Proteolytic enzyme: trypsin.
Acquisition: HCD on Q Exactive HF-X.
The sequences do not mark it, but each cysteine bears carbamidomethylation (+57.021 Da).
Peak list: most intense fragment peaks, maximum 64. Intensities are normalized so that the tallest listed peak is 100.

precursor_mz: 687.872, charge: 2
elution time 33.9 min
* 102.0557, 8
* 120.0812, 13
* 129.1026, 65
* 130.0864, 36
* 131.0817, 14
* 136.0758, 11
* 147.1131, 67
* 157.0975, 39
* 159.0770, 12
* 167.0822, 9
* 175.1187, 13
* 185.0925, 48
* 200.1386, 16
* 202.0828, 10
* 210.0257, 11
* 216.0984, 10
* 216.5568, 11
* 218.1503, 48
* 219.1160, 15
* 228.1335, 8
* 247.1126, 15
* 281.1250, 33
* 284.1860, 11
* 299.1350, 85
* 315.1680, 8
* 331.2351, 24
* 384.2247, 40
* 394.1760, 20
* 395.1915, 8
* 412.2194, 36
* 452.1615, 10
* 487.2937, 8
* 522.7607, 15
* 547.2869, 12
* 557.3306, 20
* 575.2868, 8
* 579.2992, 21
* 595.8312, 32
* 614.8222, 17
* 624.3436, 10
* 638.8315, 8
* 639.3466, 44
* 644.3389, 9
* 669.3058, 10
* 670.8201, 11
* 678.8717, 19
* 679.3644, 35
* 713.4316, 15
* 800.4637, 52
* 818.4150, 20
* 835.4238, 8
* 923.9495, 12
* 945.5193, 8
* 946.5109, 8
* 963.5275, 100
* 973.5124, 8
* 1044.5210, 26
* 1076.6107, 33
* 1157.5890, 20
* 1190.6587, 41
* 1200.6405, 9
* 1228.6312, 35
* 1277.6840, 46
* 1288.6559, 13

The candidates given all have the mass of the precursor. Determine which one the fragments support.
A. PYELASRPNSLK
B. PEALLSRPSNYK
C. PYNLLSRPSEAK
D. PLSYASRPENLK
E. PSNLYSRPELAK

E fits best.

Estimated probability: 99%
Fragment ions:
  102.0557 E immonium
  129.1026 y1-H2O
  130.0864 y1-NH3
  136.0758 Y immonium
  147.1131 y1
  157.0975 a2
  167.0822 b2-H2O
  185.0925 b2
  200.1386 y2-H2O
  202.0828 internal SN
  218.1503 y2
  228.1335 internal NL
  281.1250 b3-H2O
  299.1350 b3
  315.1680 internal SNL
  331.2351 y3
  384.2247 a4
  395.1915 b4-NH3
  412.2194 b4
  522.7607 b9^2+
  547.2869 a5
  557.3306 y5
  575.2868 b5
  579.2992 b10^2+
  595.8312 y10^2+
  614.8222 b11^2+
  639.3466 y11^2+
  678.8717 p-H2O^2+
  679.3644 p-NH3^2+
  713.4316 y6
  800.4637 y7
  818.4150 b7
  945.5193 y8-H2O
  963.5275 y8
  1044.5210 b9
  1076.6107 y9
  1157.5890 b10
  1190.6587 y10
  1200.6405 a11
  1228.6312 b11
  1277.6840 y11